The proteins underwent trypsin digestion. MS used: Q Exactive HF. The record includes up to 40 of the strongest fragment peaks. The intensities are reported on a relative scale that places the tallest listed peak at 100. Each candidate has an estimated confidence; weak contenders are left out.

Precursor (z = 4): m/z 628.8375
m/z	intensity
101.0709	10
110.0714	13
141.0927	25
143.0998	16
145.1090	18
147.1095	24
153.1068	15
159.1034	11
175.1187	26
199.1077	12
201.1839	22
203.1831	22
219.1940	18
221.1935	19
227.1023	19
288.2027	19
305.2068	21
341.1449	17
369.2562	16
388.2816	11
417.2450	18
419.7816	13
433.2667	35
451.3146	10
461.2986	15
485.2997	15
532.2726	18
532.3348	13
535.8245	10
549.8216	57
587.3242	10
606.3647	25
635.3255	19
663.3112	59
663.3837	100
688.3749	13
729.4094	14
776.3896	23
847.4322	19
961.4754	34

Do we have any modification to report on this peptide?
Yes, the peptide has an iTRAQ 8-plex tag on the N-terminus and an iTRAQ 8-plex tag on K1.

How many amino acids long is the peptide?
A total of 16 residues.

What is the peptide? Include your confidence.
[iTRAQ8plex]-K[iTRAQ8plex]TMEINPENAIMDELR [almost certain, 99%]

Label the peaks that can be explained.
b6++ at 663.38 | y5+ at 663.31 | b4++ at 549.82 | y8+ at 961.48 | y1+ at 175.12 | b5++ at 606.36 | y6+ at 776.39 | PE internal at 227.10 | y2+ at 288.20 | y7+ at 847.43 | y3+ at 417.25 | y4+ at 532.27 | NPE internal at 341.14 | b1++ at 369.26 | b3++ at 485.30 | b2++ at 419.78 | PE-CO internal at 199.11

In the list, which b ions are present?
b1, b2, b3, b4, b5 and b6.

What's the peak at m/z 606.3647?
m/z 606.3647 represents b5++, namely the first 5 residues (KTMEI), charge 2+.